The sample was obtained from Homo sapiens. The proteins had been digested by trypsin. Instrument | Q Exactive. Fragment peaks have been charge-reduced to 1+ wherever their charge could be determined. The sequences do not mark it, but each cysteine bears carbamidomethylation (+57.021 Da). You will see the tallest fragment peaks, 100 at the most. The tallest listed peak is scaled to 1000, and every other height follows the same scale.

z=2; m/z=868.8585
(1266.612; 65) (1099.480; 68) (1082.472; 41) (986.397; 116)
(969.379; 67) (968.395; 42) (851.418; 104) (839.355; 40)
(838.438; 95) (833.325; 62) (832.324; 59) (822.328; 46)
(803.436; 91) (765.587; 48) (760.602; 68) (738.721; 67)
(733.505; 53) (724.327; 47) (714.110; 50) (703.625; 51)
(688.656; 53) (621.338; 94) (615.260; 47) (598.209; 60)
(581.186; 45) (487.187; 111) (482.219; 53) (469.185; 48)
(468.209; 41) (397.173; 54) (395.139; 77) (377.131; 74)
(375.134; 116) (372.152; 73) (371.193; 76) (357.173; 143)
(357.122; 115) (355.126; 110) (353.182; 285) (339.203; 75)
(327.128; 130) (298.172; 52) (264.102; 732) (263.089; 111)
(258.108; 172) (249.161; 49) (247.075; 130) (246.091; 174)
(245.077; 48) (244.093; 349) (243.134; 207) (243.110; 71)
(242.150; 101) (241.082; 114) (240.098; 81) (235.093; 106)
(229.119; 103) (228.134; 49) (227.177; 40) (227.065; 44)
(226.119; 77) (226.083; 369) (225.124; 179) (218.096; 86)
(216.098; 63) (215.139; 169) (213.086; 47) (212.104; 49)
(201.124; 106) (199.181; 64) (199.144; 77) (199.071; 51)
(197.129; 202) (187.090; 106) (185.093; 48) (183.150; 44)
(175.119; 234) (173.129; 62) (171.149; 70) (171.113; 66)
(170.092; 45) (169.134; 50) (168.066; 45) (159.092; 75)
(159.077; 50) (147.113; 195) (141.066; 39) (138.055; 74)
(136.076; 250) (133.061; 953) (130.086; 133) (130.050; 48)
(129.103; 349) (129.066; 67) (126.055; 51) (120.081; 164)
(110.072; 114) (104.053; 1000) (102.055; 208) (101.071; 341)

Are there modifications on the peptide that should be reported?
No, none.

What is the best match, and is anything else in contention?
1) ELQENQDEIENMMN (confidence 0.99)

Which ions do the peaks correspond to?
101.07 imm Q; 102.06 a1; 104.05 imm M; 133.06 y1; 215.14 a2; 225.12 b2-H2O; 243.13 b2; 246.09 y2-H2O; 247.08 y2-NH3; 264.10 y2; 353.18 b3-H2O; 357.12 int. ENM-H2O; 371.19 b3; 372.15 int. QEN; 375.13 int. ENM; 377.13 y3-H2O; 395.14 y3; 482.22 b4-H2O; 724.33 b6-H2O; 839.36 b7-H2O; 968.40 b8-H2O; 969.38 b8-NH3; 986.40 b8; 1082.47 b9-NH3; 1099.48 b9